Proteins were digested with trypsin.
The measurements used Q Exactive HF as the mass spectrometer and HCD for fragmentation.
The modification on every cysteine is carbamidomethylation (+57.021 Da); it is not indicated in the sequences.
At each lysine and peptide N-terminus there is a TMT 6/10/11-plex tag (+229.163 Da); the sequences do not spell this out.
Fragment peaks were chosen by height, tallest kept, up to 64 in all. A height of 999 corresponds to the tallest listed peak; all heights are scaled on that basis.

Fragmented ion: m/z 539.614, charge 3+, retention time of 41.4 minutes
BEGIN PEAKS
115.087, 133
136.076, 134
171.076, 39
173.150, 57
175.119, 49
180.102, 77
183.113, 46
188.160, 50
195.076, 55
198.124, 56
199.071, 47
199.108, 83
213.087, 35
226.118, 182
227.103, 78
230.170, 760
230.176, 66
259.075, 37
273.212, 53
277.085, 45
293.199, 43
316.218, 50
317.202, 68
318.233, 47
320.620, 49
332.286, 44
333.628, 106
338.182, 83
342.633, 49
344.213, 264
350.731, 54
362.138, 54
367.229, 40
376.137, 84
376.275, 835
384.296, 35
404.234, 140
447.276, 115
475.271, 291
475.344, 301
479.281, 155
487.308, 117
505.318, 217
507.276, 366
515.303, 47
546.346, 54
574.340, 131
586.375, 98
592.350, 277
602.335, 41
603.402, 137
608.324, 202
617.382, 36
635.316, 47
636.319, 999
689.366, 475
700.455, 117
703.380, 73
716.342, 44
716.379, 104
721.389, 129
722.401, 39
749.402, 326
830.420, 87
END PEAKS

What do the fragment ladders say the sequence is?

Converting the precursor at m/z 539.614 (3+) to neutral mass gives 1615.820 Da.

Take water plus a proton (19.018) as the start and read the y series from the C-terminus:
y1 376.275: +357.257 = K(+229.16)
y2 505.318: +129.043 = E
y3 592.350: +87.032 = S
y4 721.389: +129.039 = E
Mass difference, last y ion to MH+: 895.44 = a gap, left open

From a start of one proton (1.007), the b ions read from the N-terminal end:
b1 344.213: +343.206 = N with the terminal +229.16
b2 507.276: +163.063 = Y
b3 636.319: +129.043 = E
b4 749.402: +113.083 = L/I

Between the cleavages of b 749.402 and y 721.389, by the precursor mass: 147.04 = M(+15.99)

The peptide that matches is NYELM(ox)ESEK, with a calculated mass of 1615.817 Da. The steps do not tell L from I, so the letters chosen there are not shown by the ladders.

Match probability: 99%
Peak labels: 376.275 is y1, 505.318 is y2, 592.350 is y3, 721.389 is y4, 344.213 is b1, 507.276 is b2, 636.319 is b3, 749.402 is b4, 487.308 is y2-H2O, 574.340 is y3-H2O, 703.380 is y4-H2O, 316.218 is a1, 479.281 is a2, 608.324 is a3, 259.075 is internal M(ox)E-H2O, 277.085 is internal M(ox)E, 136.076 is immonium Y, 230.170 is tag ion
Looks chimeric with: SSAVDPEPQVK (3+, m/z 538.98): 404.234 is b2, 475.271 is b3, 475.344 is y2, 603.402 is y3, 689.366 is b5, 700.455 is y4